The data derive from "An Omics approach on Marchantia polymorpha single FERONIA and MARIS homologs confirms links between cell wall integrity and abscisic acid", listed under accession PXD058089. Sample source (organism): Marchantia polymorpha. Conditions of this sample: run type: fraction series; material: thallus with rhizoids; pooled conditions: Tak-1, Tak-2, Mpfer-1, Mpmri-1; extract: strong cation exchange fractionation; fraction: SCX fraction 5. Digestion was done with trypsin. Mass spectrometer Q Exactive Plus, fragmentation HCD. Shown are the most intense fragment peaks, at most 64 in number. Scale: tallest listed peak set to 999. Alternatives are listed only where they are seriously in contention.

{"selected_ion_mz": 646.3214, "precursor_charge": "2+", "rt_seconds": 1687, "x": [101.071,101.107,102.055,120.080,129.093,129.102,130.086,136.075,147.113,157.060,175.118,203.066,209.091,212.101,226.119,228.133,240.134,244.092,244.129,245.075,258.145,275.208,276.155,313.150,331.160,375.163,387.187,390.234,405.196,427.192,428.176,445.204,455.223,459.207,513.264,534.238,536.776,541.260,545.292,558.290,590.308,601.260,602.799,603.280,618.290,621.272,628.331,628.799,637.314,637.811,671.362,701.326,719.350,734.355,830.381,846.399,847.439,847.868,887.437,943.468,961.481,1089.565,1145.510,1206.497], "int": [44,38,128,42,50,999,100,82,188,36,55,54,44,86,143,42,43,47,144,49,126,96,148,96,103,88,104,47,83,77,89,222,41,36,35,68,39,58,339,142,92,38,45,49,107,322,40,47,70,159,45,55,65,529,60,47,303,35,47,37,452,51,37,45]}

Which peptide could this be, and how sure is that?
SDKNILSEEEK
Conf.: very high

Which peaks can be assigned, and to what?
101.11 -> immonium K, 102.06 -> immonium E, 129.10 -> y1-H2O, 130.09 -> y1-NH3, 147.11 -> y1, 203.07 -> b2, 228.13 -> int(NI), 244.13 -> int(DK), 258.15 -> y2-H2O, 276.16 -> y2, 313.15 -> b3-H2O, 331.16 -> b3, 387.19 -> y3-H2O, 405.20 -> y3, 427.19 -> b4-H2O, 428.18 -> b4-NH3, 445.20 -> b4, 459.21 -> int(LSEE), 534.24 -> y4, 536.78 -> y9-NH3^2+, 541.26 -> b5-NH3, 545.29 -> y9^2+, 558.29 -> b5, 602.80 -> y10^2+, 621.27 -> y5, 637.31 -> p-H2O^2+, 637.81 -> p-NH3^2+, 671.36 -> b6, 734.36 -> y6, 847.44 -> y7, 887.44 -> b8, 943.47 -> y8-H2O, 961.48 -> y8, 1089.57 -> y9, 1145.51 -> b10